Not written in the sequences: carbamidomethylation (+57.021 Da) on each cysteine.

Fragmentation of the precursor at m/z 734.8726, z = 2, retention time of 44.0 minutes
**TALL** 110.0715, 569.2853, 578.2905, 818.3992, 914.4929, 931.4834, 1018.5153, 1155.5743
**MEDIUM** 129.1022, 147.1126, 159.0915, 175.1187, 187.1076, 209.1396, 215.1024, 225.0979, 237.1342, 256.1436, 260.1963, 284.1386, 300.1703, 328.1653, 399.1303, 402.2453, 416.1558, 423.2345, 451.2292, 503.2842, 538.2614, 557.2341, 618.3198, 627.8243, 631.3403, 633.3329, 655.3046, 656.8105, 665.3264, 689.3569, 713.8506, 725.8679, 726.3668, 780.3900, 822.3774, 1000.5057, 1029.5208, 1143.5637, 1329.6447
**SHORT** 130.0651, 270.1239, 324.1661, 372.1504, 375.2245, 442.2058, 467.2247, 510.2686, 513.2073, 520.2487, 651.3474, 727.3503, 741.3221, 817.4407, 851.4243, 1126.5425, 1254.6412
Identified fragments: 110.0715 H immonium, 175.1187 y1+, 187.1076 a2+, 209.1396 internal-VH-CO, 215.1024 b2+, 225.0979 internal-HS, 237.1342 internal-VH, 324.1661 internal-VHS, 402.2453 y3+, 423.2345 a4+, 451.2292 b4+, 467.2247 internal-HSLE, 510.2686 a5+, 520.2487 b5-H2O+, 538.2614 b5+, 569.2853 y10-H2O++, 578.2905 y10++, 618.3198 y5+, 627.8243 y11++, 633.3329 b6-H2O+, 651.3474 b6+, 689.3569 y6+, 725.8679 p-H2O++, 726.3668 p-H2O++ M+1, 780.3900 b7+, 818.3992 y7+, 851.4243 b8+, 931.4834 y8+, 1000.5057 y9-H2O+, 1018.5153 y9+, 1155.5743 y10+, 1254.6412 y11+
Leading candidate: N[+0.9840]VVHSLEASENIR
How sure: near certain
Could also be: n/a
Modifications: deamidation on N1
Mass error: -0.8 ppm
From protein: Prolyl 4-hydroxylase subunit alpha-3 (P4HA3, Q7Z4N8)
Protein's organism: Homo sapiens

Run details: Origin (species): Homo sapiens. The proteins were cleaved with trypsin. Fragmentation used: HCD.